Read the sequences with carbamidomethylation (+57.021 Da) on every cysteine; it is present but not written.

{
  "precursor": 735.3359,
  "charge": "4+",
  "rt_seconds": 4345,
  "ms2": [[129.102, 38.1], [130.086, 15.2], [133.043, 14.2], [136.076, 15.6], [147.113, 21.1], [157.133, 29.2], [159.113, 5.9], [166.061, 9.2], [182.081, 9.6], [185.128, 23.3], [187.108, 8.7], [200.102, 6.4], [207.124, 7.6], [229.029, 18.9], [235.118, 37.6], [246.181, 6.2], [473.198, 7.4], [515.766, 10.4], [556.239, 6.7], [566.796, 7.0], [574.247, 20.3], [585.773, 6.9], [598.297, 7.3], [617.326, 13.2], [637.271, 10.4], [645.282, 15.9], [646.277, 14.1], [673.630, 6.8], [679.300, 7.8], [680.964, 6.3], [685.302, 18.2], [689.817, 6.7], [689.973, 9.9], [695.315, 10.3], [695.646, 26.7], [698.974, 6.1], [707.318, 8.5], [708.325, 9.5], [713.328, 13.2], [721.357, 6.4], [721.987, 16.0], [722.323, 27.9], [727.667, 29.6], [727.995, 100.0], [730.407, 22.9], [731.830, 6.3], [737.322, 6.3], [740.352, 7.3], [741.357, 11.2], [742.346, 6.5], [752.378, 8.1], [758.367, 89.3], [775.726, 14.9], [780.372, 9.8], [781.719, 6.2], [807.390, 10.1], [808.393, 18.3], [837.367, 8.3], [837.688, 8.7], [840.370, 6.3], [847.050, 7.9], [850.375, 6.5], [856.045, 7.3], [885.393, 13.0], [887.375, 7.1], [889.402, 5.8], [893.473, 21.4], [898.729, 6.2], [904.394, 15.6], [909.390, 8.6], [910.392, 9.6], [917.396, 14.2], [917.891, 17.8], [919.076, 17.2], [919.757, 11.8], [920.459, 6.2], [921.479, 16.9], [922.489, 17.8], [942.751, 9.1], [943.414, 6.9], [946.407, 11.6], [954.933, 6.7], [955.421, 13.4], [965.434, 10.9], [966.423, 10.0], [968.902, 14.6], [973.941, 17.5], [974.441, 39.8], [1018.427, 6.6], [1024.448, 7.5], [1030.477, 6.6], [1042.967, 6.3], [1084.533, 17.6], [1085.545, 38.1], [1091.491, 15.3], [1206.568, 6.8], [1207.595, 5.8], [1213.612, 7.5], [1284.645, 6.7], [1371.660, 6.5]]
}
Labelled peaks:
758.367  b7
974.441  y15²⁺ M+1
129.102  y1-H2O
727.667  y17³⁺
157.133  a2
185.128  b2
730.407  y6
893.473  y7
147.113  y1
917.891  y14²⁺ M+1
973.941  y15²⁺
136.076  imm. Y
904.394  b15²⁺
130.086  y1-NH3
133.043  imm. C(cam)
917.396  y14²⁺
617.326  y5
946.407  b16-NH3²⁺
965.434  y15-NH3²⁺
515.766  y8²⁺
695.315  y16³⁺
837.367  y13²⁺
752.378  y12-NH3²⁺
473.198  int. DKND
740.352  b7-H2O
246.181  y2
Match: LATDKNDPHLCDFIETHYLNEQVK with a calcium ion in place of two protons (+37.947 Da); the site is not settled
Est. probability: 90%
Protein: Ferritin heavy chain (FTH1, P02794); Position in protein: 121-144; Taxon: Homo sapiens

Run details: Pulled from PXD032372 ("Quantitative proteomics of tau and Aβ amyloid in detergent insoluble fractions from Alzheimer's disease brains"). The sample was sourced from Homo sapiens. Sample conditions: material: frontal cortex; clinical group: Alzheimer's disease. Proteins were proteolysed with trypsin. Instrument used: Orbitrap Eclipse. Fragmentation used: HCD.